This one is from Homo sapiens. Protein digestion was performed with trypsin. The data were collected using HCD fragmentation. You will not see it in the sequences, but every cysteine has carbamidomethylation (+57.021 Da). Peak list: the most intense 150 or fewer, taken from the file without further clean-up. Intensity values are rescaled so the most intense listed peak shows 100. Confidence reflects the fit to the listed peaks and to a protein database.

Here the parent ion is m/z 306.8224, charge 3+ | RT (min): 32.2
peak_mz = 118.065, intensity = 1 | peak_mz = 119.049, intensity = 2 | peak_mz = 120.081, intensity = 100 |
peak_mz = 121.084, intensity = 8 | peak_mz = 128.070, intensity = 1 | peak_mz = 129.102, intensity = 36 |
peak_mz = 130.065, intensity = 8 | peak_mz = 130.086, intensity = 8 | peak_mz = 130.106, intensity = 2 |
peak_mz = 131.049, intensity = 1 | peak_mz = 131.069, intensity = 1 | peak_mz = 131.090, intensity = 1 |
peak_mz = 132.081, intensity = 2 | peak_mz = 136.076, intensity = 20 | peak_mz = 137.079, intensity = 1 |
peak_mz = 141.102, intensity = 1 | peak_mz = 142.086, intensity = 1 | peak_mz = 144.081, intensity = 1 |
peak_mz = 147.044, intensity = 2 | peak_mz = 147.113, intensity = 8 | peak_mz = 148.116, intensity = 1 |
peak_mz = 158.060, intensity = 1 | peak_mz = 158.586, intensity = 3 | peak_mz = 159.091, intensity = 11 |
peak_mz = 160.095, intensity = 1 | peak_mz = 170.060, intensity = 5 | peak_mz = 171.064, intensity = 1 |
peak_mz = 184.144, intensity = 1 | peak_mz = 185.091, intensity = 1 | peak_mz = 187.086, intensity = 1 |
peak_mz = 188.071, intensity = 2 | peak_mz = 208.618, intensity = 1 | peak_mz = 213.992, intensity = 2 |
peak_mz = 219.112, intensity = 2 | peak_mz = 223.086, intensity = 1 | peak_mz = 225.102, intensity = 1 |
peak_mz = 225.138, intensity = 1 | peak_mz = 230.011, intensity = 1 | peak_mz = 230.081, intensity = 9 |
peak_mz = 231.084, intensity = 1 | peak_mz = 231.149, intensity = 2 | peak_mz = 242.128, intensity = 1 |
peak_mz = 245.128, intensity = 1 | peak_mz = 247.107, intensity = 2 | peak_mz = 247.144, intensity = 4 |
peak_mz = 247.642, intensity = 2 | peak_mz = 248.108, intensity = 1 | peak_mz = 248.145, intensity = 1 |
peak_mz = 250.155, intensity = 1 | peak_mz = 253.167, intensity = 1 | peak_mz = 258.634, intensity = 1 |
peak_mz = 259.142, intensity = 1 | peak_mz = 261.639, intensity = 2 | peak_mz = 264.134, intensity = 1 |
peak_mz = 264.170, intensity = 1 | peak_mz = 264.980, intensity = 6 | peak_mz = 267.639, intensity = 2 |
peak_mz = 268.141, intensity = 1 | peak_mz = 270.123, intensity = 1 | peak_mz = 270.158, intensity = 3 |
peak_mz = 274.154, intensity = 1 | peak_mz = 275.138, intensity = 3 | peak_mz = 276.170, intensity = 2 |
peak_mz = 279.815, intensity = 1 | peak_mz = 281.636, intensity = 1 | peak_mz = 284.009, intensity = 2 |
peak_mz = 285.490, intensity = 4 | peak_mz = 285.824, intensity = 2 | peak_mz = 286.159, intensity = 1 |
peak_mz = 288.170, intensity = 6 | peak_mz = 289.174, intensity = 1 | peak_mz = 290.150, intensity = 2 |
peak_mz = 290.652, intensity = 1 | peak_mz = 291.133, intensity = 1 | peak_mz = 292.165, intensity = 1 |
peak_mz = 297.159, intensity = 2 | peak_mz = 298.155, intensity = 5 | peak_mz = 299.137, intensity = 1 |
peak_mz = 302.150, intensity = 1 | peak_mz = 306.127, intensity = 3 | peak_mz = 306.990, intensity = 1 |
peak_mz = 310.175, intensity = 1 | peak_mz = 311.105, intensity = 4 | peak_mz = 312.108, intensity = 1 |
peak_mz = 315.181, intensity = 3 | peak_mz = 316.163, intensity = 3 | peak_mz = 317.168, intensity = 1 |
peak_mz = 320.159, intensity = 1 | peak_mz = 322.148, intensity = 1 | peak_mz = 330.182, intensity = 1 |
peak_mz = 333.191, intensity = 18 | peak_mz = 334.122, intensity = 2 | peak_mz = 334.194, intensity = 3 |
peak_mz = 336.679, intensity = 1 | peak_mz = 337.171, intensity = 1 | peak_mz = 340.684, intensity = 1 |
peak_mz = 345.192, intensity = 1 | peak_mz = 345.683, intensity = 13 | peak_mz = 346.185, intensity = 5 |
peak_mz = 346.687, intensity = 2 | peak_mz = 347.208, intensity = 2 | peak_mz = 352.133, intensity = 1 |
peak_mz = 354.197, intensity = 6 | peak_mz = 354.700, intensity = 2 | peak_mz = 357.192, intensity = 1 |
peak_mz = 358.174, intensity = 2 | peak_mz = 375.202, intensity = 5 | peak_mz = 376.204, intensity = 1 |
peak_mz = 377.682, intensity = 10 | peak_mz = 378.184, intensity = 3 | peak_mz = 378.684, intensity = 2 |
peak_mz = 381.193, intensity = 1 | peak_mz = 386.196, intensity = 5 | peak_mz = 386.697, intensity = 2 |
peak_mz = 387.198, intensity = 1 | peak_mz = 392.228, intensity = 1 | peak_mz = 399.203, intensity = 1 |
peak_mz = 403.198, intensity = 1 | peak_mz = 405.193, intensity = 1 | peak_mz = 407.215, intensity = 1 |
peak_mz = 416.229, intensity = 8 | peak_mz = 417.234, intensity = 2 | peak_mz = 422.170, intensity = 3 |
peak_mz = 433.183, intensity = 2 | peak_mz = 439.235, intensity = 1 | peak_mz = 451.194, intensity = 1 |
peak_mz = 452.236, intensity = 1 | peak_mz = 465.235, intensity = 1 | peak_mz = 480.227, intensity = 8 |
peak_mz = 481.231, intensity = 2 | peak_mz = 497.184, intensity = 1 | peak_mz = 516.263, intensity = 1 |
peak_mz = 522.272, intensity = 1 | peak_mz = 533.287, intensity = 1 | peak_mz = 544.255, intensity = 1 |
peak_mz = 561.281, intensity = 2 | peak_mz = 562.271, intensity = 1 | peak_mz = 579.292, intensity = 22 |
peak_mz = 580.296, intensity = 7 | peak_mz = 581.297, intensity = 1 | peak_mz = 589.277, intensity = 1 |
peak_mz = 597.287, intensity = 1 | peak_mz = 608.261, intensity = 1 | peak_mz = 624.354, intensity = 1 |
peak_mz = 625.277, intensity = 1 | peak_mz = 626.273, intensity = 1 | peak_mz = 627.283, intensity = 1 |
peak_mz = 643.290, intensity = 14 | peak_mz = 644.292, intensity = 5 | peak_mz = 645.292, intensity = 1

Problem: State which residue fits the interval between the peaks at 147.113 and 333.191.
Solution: The gap comes to 186.078. The residue that fits is tryptophan (W), residue mass 186.079.

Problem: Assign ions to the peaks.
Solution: y1 +K at 147.113, y2 +W at 333.191, y3 +M(+15.99) at 480.227, y4 +Y at 643.290, y4++ at 322.148, y5++ +K at 386.196, b2 +FK at 276.170, b3 +Y at 439.235, y1-H2O at 129.102, y1-NH3 at 130.086, y2-H2O at 315.181, y2-NH3 at 316.163, y2-NH3++ at 158.586, y3-CH4SO at 416.229, y4-CH4SO at 579.292, y4-H2O at 625.277, y4-CH4SO++ at 290.150, y5-CH4SO++ at 354.197, y5-NH3++ at 377.682, b2-NH3 at 259.142, b4-CH4SO at 522.272, prec-CH4SO+++ at 285.490, int. KY-CO at 264.170, int. KY at 292.165, int. M(+15.99)W-CO at 306.127, int. YM(+15.99) at 311.105, int. M(+15.99)W at 334.122, int. YM(+15.99)W at 497.184, imm(F) at 120.081, imm(Y) at 136.076, imm(W) at 159.091, imm(F) isotope at 121.084, y1-H2O isotope at 130.106, imm(Y) isotope at 137.079, y1 isotope at 148.116, imm(W) isotope at 160.095, prec-CH4SO+++ isotope at 285.824, prec-CH4SO+++ 2nd isotope at 286.159, y4-CH4SO++ isotope at 290.652, int. YM(+15.99) isotope at 312.108, y2-NH3 isotope at 317.168, y2 isotope at 334.194, y5-CH4SO++ isotope at 354.700, y5-NH3++ isotope at 378.184, y5-NH3++ 2nd isotope at 378.684, y5++ isotope at 386.697, y5++ 2nd isotope at 387.198, y3-CH4SO isotope at 417.234, y3 isotope at 481.231, y4-CH4SO isotope at 580.296, y4-CH4SO 2nd isotope at 581.297, y4 isotope at 644.292, y4 2nd isotope at 645.292

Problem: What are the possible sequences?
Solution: FKYM(+15.99)WK (0.99)

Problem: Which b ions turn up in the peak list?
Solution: b2 and b3.

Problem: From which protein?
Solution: Sperm acrosome membrane-associated protein 1 (SPACA1, Q9HBV2), residues 147 to 152.